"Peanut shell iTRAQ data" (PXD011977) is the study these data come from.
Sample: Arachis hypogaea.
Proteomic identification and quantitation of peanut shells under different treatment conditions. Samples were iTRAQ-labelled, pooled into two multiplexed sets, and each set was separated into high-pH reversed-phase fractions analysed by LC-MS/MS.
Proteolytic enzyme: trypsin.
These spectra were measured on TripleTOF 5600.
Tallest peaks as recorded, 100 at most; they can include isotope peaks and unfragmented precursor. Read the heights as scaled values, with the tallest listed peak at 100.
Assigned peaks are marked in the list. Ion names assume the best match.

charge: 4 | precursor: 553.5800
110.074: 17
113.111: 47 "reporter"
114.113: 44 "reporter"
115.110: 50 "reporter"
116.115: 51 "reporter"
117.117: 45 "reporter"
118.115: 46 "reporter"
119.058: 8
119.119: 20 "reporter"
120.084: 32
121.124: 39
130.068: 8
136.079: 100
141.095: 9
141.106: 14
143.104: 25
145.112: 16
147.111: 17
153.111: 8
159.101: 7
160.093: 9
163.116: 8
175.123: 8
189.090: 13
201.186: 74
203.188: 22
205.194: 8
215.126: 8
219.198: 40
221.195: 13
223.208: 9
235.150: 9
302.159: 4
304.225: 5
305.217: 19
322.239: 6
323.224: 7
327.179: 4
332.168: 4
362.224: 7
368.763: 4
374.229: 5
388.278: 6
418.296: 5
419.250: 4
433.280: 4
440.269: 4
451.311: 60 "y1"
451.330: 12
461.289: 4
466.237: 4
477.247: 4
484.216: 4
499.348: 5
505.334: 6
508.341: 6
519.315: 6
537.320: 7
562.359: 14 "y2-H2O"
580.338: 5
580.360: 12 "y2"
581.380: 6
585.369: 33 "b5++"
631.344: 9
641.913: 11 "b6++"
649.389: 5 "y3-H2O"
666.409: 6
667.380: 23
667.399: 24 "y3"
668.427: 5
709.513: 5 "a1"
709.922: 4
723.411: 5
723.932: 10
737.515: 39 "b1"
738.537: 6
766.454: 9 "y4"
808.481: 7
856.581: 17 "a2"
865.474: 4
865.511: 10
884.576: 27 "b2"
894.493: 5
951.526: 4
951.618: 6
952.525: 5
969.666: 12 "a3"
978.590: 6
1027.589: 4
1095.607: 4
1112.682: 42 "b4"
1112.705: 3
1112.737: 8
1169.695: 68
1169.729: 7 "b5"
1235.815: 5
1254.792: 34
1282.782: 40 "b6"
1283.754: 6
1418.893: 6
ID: [+304.2054]-K[+304.2054]FLDGIYVSEK[+304.2054] - 0.99
PTMs: an iTRAQ 8-plex tag on the N-terminus, an iTRAQ 8-plex tag on K1 and an iTRAQ 8-plex tag on K11; Chemical formula: C82[13C]21H167N22[15N]3O27; Calculated monoisotopic mass: 2210.3079 Da; Share of listed intensity explained: 41%; Cleavages seen: 9 of 10; Neutral mass: 2210.291 Da